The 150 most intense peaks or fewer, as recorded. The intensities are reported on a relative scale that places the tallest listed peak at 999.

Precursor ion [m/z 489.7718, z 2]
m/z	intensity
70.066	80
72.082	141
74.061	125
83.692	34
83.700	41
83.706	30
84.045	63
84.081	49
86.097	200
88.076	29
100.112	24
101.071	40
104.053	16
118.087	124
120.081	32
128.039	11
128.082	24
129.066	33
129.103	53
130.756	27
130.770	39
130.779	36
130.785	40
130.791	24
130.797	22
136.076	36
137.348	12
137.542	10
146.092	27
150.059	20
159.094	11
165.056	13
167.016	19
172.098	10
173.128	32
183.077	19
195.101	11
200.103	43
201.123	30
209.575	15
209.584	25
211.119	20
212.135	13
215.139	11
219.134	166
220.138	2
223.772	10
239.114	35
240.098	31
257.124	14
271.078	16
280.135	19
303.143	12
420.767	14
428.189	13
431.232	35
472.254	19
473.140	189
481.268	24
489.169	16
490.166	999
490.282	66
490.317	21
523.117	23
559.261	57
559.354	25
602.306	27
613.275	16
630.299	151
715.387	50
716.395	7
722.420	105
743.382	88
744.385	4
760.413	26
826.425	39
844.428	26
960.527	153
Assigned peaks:
118.09: y1+ +V
219.13: y2+ +T
559.35: y5+ +RAL
722.42: y6+ +Y
257.12: b2+ +QQ
760.41: b6+
431.23: b7++ +T
201.12: y2-H2O+
239.11: b2-H2O+
240.10: b2-NH3+
559.26: b4-NH3+
280.14: b4-NH3++
630.30: b5-NH3+
743.38: b6-NH3+
844.43: b7-NH3+
101.07: a1+
215.14: LT internal
72.08: V immonium
74.06: T immonium
84.05: Q-NH3 immonium
86.10: L/I immonium
136.08: Y immonium
220.14: y2+ iso1
744.39: b6-NH3+ iso1
Possible peptides:
1. QQYRALTV, very high
Calculated monoisotopic mass: 977.5294 Da
Cleavages seen: 4 of 7
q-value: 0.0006
Order taken from the database: R4-L6

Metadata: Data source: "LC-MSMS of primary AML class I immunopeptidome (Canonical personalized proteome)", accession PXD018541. Source species: Homo sapiens. The sample: material: leukemic blasts; clinical group: acute myeloid leukemia; extract: MHC class I peptides. Digestion enzyme: none used. Measured on Q Exactive HF.